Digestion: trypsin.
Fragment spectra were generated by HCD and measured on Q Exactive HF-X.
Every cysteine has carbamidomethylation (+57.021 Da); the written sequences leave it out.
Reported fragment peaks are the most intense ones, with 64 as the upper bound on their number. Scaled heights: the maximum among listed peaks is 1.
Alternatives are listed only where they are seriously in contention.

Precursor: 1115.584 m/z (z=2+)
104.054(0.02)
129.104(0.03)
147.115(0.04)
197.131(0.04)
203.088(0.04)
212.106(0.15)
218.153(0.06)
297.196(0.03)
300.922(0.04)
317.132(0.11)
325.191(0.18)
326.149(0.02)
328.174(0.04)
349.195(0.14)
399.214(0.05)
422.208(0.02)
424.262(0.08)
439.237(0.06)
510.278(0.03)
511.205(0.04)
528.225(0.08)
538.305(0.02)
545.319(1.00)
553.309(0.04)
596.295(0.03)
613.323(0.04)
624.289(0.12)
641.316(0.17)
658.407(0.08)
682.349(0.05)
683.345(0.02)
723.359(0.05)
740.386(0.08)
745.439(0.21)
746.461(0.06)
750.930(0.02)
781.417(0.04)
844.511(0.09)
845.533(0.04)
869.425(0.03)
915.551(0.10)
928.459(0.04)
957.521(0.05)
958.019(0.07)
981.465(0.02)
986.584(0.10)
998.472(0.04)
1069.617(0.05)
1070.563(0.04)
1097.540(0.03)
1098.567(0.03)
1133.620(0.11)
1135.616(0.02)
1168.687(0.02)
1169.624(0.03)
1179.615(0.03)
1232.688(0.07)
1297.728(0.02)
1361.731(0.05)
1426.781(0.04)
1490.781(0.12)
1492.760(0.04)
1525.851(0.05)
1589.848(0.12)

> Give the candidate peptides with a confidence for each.
MANPNIVEEVM(ox)AAVSIPVMAK
How sure: 99%
Other possibilities: n/a

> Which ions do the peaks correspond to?
immonium M 104.054 | y1-H2O 129.104 | y1 147.115 | int PV 197.131 | b2 203.088 | int NP 212.106 | y2 218.153 | b3 317.132 | int PNI 325.191 | int NPN 326.149 | int PVM 328.174 | y3 349.195 | int PVMA 399.214 | int PNIV 424.262 | int NPNI 439.237 | b5-NH3 511.205 | y5 545.319 | int PNIVE 553.309 | a6 613.323 | b6-NH3 624.289 | b6 641.316 | y6 658.407 | int PNIVEE 682.349 | b7-NH3 723.359 | b7 740.386 | y7 745.439 | y8 844.511 | b8 869.425 | y9 915.551 | y18++ 957.521 | y18++ iso1 958.019 | y10 986.584 | b9 998.472 | y11-CH4SO 1069.617 | b10 1097.540 | y11 1133.620 | y12-CH4SO 1168.687 | y12 1232.688 | y13-CH4SO 1297.728 | y13 1361.731 | y14-CH4SO 1426.781 | y14 1490.781 | y15-CH4SO 1525.851 | y15 1589.848

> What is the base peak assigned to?
m/z 545.319 is labelled y5, which refers to the last 5 residues (PVMAK), charge 1+.

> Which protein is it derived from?
Pyridoxal 5'-phosphate synthase subunit PdxS (pdxS, A0A1D2KR74, Brochothrix thermosphacta), residues 62 to 82.